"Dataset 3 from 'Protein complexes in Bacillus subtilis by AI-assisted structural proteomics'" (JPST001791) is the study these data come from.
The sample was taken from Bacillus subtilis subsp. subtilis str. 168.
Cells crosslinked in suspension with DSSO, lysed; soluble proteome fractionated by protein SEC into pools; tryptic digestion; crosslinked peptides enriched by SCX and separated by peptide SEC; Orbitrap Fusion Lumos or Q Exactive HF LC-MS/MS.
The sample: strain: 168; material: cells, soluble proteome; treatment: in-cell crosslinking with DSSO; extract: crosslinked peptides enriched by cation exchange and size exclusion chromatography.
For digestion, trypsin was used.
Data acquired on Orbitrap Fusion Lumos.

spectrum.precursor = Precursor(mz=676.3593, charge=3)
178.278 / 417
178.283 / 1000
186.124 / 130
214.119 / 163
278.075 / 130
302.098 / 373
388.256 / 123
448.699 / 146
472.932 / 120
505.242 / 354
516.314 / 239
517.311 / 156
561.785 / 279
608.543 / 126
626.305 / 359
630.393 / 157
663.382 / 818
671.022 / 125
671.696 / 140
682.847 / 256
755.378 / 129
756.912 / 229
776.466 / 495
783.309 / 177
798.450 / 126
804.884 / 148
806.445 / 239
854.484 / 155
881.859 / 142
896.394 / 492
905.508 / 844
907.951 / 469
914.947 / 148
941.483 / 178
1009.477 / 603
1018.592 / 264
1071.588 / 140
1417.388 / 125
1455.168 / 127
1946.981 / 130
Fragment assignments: 388.256 y3, 516.314 y4, 663.382 y5, 776.466 y6, 905.508 y7, 1018.592 y8, 783.309 b7, 896.394 b8, 448.699 b8++, 1009.477 b9, 505.242 b9++, 561.785 b10++, 626.305 b11++, 682.847 b12++
Possible peptides:
  TNPDHSMLLLELFQQLK - near certain, 99%
Modified residues: none | Molecular formula: C91H147N23O27S | Calculated mass: 2026.0557 Da | Intensity explained: 50% | Cleavages seen: 8 of 16 | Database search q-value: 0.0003 | From protein: Transcriptional regulator MtlR (mtlR, P96574) | Location: 548-564 | Species: Bacillus subtilis | Precursor neutral mass: 2026.056 Da